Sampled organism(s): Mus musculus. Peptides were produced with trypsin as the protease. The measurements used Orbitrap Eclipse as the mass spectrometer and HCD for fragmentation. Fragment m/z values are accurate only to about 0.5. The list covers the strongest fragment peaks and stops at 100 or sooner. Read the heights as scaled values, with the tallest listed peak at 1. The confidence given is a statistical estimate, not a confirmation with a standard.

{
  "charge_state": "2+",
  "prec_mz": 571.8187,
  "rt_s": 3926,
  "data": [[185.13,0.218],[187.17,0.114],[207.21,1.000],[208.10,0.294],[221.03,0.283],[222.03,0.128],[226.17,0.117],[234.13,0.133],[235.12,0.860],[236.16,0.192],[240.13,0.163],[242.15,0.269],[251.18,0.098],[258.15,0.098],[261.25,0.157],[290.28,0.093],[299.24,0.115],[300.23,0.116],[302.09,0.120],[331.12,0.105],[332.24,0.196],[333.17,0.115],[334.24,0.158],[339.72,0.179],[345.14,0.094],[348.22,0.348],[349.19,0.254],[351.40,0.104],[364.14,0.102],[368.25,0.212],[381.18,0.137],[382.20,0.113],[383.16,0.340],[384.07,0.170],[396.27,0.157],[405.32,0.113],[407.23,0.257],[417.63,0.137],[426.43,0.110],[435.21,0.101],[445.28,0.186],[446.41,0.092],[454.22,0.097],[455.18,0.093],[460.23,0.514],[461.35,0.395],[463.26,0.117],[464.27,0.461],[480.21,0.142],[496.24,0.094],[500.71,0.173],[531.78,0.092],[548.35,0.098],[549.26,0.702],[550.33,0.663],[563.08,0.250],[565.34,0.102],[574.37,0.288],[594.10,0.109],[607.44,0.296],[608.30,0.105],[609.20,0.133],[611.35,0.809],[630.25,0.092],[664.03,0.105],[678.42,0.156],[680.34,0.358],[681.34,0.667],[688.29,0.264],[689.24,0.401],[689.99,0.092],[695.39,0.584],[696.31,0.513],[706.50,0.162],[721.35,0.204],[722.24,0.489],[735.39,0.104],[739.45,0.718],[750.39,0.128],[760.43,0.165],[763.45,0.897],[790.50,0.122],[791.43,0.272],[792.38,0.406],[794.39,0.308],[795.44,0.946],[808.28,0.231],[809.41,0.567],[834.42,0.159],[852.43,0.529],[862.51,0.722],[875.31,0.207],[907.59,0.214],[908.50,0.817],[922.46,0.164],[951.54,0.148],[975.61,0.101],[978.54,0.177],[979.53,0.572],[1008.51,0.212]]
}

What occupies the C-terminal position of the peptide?
The residue is lysine (K).

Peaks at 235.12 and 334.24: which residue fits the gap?
A difference of 99.12 is observed; it matches valine (V), residue mass 99.07.

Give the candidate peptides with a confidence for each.
1. HPVGAFAKTSK, almost certain

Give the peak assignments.
207.21 a2; 235.12 b2; 908.50 y9; 681.34 y6; 809.41 y8; 680.34 b7; 791.43 b8-17 or y8-18; 563.08 precursor-18^2; 445.28 y4-18; 978.54 b10-18; 334.24 b3; 234.13 y2; 463.26 y4; 735.39 y7-17

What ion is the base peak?
The annotation at m/z 207.21 is a2, which stands for the first 2 residues (HP), charge 1+, minus CO.